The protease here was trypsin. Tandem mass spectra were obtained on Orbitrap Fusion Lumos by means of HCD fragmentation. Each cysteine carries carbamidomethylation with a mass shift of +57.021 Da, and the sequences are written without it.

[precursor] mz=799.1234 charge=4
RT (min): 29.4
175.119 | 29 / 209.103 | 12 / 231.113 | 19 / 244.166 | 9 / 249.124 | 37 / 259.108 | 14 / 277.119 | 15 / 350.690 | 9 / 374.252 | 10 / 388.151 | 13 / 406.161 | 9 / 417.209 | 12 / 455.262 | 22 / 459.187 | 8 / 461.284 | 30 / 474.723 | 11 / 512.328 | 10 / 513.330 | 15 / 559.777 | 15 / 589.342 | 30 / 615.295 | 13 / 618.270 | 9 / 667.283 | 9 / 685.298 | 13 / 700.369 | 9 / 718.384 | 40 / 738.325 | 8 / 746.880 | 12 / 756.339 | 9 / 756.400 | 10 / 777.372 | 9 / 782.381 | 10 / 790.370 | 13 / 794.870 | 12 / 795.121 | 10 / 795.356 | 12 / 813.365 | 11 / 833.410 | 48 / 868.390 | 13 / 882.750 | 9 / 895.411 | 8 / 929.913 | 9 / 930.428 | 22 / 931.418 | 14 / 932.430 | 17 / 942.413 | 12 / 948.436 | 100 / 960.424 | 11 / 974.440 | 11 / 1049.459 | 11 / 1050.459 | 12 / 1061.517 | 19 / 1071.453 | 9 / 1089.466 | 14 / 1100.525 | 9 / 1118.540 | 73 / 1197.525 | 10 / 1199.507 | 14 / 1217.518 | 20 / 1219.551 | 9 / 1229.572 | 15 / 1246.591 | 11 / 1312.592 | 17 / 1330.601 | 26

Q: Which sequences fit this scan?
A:
1. EFEAAHAGFEQLKTDDSAQGLDDEQSAKR	secure

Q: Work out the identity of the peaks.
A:
948.44 → y8
1118.54 → y10
833.41 → y7
718.38 → y6
249.12 → a2
461.28 → y4
589.34 → y5
175.12 → y1
1330.60 → b12
930.43 → y8-H2O
1217.52 → b11
1061.52 → y9
1312.59 → b12-H2O
932.43 → y17^2
277.12 → b2
559.78 → y10^2
1229.57 → y11-NH3
1199.51 → b11-H2O
931.42 → y8-NH3
1089.47 → b10
259.11 → b2-H2O
615.30 → y11-NH3^2
388.15 → b3-H2O
685.30 → b6
868.39 → y16^2
417.21 → y7^2
794.87 → precursor-NH3^4
209.10 → int. AH
942.41 → b9-H2O
1246.59 → y11
974.44 → b18^2
474.72 → y8^2
960.42 → b9
374.25 → y3
795.12 → precursor-NH3^4+i
929.91 → b17-H2O^2
1100.53 → y10-H2O
756.34 → b7
667.28 → b6-H2O
406.16 → b3
1071.45 → b10-H2O
700.37 → y6-H2O
882.75 → y24^3
350.69 → y6-H2O^2
738.33 → b7-H2O
459.19 → b4-H2O
895.41 → b16^2

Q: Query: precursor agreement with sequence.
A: That is an error of +1.5 ppm, since the calculated m/z is 799.1222.